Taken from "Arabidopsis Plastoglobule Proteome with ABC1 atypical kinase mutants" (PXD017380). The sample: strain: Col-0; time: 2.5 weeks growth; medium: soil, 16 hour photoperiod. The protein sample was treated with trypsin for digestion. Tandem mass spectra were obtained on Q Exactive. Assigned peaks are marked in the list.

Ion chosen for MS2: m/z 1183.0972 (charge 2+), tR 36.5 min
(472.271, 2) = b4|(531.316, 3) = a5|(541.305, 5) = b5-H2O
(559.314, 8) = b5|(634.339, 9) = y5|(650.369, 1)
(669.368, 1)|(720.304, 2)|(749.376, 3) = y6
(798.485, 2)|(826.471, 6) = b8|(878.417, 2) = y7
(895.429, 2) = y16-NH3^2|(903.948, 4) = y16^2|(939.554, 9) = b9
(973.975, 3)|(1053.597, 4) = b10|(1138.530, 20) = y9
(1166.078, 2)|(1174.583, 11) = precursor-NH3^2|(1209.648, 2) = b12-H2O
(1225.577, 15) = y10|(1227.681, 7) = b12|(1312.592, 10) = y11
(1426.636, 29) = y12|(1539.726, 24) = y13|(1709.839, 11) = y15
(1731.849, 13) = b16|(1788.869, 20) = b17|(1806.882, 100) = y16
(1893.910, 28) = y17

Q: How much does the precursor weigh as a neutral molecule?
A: 2364.180 Da, found by subtracting 1.00728 from the m/z and multiplying the difference by 2.

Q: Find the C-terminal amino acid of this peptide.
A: K, lysine.

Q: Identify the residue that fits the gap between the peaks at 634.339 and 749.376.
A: It works out to 115.037, which fits aspartate (D) (residue mass 115.027).

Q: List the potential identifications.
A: KLTESPGLINSSPYEDGWMIK
Conf.: 99%
Runners-up: none found

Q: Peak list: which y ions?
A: y5, y6, y7, y9, y10, y11, y12, y13, y15, y16 and y17.

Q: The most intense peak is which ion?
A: The peak at m/z 1806.882 belongs to y16, i.e. the last 16 residues (PGLINSSPYEDGWMIK), charge 1+.

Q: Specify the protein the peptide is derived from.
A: Glycine cleavage system H protein 3, mitochondrial (GDH3, Q9LQL0), residues 117 to 137; number of other genes with the same peptide: 3.